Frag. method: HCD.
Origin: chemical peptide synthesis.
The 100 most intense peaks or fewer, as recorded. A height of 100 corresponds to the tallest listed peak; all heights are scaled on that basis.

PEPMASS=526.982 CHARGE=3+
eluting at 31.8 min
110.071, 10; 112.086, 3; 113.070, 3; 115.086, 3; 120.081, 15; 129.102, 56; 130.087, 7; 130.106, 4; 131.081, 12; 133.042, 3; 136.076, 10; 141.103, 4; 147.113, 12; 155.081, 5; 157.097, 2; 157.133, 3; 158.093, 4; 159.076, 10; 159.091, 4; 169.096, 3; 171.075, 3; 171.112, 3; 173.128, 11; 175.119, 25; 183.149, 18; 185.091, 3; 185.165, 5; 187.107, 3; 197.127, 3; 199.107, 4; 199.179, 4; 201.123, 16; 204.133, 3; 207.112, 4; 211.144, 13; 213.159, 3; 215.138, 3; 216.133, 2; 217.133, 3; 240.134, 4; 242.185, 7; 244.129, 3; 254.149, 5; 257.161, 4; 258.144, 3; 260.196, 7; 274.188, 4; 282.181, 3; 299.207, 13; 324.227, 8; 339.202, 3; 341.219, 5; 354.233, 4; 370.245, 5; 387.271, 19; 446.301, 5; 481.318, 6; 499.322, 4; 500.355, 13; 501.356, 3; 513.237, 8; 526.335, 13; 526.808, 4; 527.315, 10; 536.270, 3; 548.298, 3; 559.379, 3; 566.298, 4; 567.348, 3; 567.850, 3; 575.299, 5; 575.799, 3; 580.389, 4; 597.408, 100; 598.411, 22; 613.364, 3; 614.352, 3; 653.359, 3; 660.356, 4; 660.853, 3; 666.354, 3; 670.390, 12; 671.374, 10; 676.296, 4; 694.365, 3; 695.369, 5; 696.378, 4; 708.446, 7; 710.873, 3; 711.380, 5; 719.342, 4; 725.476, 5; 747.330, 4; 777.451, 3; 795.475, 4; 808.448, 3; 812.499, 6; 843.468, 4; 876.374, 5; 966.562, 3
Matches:
1) ASLKVNGPSQPILVR: 99%
Mods: none; Matched intensity: 42%; Cleavages seen: 11 of 14; Observed mass: 1577.924 Da; Order not fixed by the main ion series: A1-S2, L3-V5
Fragment annotation:
mz,ion
112.09,imm(R-NH3)
131.08,a2
158.09,y1-NH3
159.08,b2
175.12,y1
254.15,b3-H2O
257.16,y2-NH3
274.19,y2
299.21,y5++
324.23,internal PIL
339.20,internal QPI
370.25,y3-NH3
387.27,y3
481.32,b5-H2O
499.32,b5
500.36,y4
501.36,y4 isotope
580.39,y5-NH3
597.41,y5
598.41,y5 isotope
613.36,b6
653.36,b7-NH3
670.39,b7
708.45,y6-NH3
725.48,y6
795.48,y7-NH3
812.50,y7
966.56,y9